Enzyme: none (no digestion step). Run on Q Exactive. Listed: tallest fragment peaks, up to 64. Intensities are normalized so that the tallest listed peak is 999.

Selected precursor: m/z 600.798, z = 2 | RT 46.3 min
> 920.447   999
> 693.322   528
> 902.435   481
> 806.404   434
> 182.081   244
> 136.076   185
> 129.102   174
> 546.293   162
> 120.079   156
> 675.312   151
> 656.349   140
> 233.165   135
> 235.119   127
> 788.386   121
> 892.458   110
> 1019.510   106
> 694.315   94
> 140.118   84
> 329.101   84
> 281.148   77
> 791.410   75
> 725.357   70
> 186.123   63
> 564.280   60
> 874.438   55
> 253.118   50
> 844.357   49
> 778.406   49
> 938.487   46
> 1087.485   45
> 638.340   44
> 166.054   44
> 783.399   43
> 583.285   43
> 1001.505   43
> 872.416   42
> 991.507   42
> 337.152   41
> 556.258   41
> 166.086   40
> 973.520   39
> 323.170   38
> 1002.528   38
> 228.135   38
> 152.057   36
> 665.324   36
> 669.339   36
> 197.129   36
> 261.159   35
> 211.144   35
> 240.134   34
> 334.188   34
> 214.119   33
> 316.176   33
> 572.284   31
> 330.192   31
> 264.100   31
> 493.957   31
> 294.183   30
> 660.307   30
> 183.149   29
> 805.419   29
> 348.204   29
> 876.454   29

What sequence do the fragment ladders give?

A precursor at m/z 600.798 with charge 2+ means a neutral mass of 1199.581 Da.

b ladder as read from the N-terminus, with a proton (1.007) as the base:
b2 235.119: +234.112 = perhaps A + Y, or F + S, or H + P (order unknown)
b3 348.204: +113.085 = L/I
b5 564.280: +216.076 = perhaps C + L/I, or D + T, or E + S (order unknown)
b6 693.322: +129.042 = E
b7 806.404: +113.082 = L/I
b8 920.447: +114.043 = N
b9 1019.510: +99.063 = V
MH+ minus water minus the last b ion: 163.07 = Y

Together the steps give <234.112>L<216.076>ELNVY, with each open stretch written as its mass. Mass does not tell L from I, so L stands for either.

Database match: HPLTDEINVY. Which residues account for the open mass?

Gap 234.112 -> HP (234.112)
Gap 216.076 -> TD (216.075)
Its calculated mass is 1199.582 Da, and the precursor gives 1199.581.

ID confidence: 99%
Identified fragments:
920.45	b8
693.32	b6
902.44	b8-H2O
806.40	b7
182.08	y1
136.08	imm Y
675.31	b6-H2O
235.12	b2
788.39	b7-H2O
892.46	a8
1019.51	b9
281.15	y2
186.12	int NV-CO
564.28	b5
778.41	a7
1001.51	b9-H2O
556.26	int PLTDE
228.14	int IN
665.32	a6
211.14	int PL
214.12	int NV
330.19	b3-H2O
183.15	int PL-CO
348.20	b3